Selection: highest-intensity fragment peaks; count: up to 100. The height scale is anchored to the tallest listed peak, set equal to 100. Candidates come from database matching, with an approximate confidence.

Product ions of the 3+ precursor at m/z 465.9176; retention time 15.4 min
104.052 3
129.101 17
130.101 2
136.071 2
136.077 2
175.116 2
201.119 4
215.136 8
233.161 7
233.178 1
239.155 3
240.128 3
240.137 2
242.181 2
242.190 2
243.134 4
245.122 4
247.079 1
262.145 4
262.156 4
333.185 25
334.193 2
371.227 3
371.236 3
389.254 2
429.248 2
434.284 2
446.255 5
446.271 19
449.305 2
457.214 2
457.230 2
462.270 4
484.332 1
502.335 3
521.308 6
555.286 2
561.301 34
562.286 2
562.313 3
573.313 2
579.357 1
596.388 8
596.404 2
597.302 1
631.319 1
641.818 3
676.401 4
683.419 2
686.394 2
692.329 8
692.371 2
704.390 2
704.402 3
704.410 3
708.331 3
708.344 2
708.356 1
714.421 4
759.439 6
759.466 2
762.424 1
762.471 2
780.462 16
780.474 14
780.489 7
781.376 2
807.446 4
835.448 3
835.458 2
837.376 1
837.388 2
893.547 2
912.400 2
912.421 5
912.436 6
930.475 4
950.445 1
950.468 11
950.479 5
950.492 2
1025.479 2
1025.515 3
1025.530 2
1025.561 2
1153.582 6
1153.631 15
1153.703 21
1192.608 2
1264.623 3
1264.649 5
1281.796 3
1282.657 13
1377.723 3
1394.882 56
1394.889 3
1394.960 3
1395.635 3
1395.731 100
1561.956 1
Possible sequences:
#1 LEKLGYMDLASR, secure
Modifications: none | Formula: C61H102N16O19S | Precursor mass error: +5.9 ppm | Bonds covered: 10 of 11 | Organism: Homo sapiens | Order not shown by the fragments: G5-Y6
Fragment ions: imm(M) (104.052), imm(Y) (136.077), y(1) (175.116), a(2) (215.136), b(2) (243.134), y(2)-NH3 (245.122), y(2) (262.156), y(3) (333.185), y(3) M+1 (334.193), b(3) (371.227), y(4)-NH3 (429.248), y(4) (446.271), int(KLGY) (462.270), b(4) (484.332), y(5) (561.301), y(5) M+1 (562.313), y(11)++ (641.818), a(6) (676.401), b(6)-H2O (686.394), y(6) (692.329), b(6) (704.402), a(7) (807.446), b(7) (835.448), y(7)-H2O (837.388), y(8) (912.421), b(8) (950.468), y(9) (1025.515), y(10) (1153.582), y(11)-H2O (1264.623), y(11) (1282.657), parent (1395.731)

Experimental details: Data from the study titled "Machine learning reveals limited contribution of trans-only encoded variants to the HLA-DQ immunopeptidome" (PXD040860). In terms of species, the sample is from Homo sapiens. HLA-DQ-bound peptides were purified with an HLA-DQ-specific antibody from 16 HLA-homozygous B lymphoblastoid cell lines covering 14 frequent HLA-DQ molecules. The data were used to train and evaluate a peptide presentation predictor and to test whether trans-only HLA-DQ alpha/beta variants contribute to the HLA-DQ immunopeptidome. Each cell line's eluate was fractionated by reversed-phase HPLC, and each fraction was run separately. Sample conditions: run type: fraction series; strain: IHW09061; material: HLA-homozygous B lymphoblastoid cells; medium: RPMI with 15% fetal bovine serum and sodium pyruvate; extract: HLA-DQ-bound peptides (SPVL3 antibody affinity eluate); fraction: RP-HPLC fraction 21. Note that the peptides were measured with no protease digestion. Instrument | TripleTOF 5600.